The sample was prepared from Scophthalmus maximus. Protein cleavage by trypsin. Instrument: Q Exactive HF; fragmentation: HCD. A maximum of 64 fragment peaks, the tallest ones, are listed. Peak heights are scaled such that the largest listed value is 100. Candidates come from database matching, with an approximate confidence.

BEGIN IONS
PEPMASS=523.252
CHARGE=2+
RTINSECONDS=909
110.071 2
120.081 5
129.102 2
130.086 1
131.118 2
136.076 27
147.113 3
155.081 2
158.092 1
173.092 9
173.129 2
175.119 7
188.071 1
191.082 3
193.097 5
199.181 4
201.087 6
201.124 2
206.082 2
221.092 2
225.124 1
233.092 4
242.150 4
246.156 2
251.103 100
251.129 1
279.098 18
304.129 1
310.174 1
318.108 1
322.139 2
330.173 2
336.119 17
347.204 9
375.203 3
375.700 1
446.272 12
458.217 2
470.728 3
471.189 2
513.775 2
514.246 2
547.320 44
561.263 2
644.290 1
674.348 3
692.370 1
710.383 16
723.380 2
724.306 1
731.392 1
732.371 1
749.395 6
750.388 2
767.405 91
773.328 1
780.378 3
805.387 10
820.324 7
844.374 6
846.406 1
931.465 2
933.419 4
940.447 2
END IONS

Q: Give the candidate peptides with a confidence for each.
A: DYGYTVTAR (0.99)

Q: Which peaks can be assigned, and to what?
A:
251.103 a2
767.405 y7
547.320 y5
136.076 immonium Y
279.098 b2
336.119 b3
710.383 y6
446.272 y4
173.092 internal TA
347.204 y3
175.119 y1
749.395 y7-H2O
193.097 internal YG-CO
375.203 y7-H2O²⁺
201.124 internal TV
221.092 internal YG
322.139 internal GYT
155.081 internal TA-H2O
514.246 p-H2O²⁺
246.156 y2
173.129 internal TV-CO
304.129 internal GYT-H2O
318.108 b3-H2O
692.370 y6-H2O
158.092 y1-NH3

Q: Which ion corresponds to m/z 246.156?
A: It is y2 at m/z 246.156: the last 2 residues (AR), charge 1+.